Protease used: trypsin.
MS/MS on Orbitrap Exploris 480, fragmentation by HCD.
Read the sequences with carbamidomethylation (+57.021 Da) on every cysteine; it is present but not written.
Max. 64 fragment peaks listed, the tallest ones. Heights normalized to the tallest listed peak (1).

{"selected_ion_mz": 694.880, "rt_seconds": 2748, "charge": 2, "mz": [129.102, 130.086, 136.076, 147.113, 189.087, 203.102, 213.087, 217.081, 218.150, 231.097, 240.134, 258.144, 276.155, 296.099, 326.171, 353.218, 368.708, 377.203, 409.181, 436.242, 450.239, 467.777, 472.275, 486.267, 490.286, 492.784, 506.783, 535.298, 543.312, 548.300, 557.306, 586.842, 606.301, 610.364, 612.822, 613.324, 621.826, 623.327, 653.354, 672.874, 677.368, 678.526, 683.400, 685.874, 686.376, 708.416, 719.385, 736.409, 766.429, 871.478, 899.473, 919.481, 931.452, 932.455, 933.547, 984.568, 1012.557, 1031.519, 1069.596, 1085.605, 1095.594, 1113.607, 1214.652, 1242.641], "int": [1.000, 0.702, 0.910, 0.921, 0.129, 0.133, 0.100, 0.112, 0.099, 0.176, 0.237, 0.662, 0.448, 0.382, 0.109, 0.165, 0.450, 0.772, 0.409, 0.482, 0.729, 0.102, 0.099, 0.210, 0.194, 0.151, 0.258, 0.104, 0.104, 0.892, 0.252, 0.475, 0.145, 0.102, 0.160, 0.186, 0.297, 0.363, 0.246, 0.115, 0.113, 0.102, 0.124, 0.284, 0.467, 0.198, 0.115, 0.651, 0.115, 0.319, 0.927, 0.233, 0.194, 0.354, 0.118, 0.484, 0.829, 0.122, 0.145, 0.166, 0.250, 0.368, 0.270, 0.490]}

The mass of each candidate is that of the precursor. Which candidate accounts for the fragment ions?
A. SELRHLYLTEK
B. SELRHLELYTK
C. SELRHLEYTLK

Choose A, SELRHLYLTEK.

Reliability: 0.99
Peak labels: y1-18 = 129.102; y1-17 = 130.086; imm. Y = 136.076; y1 = 147.113; a2 = 189.087; int TE-28 = 203.102; int TE-18 = 213.087; b2 = 217.081; int TE = 231.097; y2-18 = 258.144; y2 = 276.155; b6(2+) = 368.708; y3 = 377.203; b7(2+) = 450.239; y4-18 = 472.275; b4 = 486.267; y4 = 490.286; b8(2+) = 506.783; b9-18(2+) = 548.300; b9(2+) = 557.306; y9(2+) = 586.842; b5-17 = 606.301; b10-18(2+) = 612.822; b10-18(2+)+i = 613.324; b10(2+) = 621.826; b5 = 623.327; y5 = 653.354; prec-18(2+) = 685.874; prec-18(2+)+i = 686.376; a6 = 708.416; b6-17 = 719.385; b6 = 736.409; y6 = 766.429; a7 = 871.478; b7 = 899.473; a8 = 984.568; b8 = 1012.557; a9 = 1085.605; b9-18 = 1095.594; b9 = 1113.607; a10 = 1214.652; b10 = 1242.641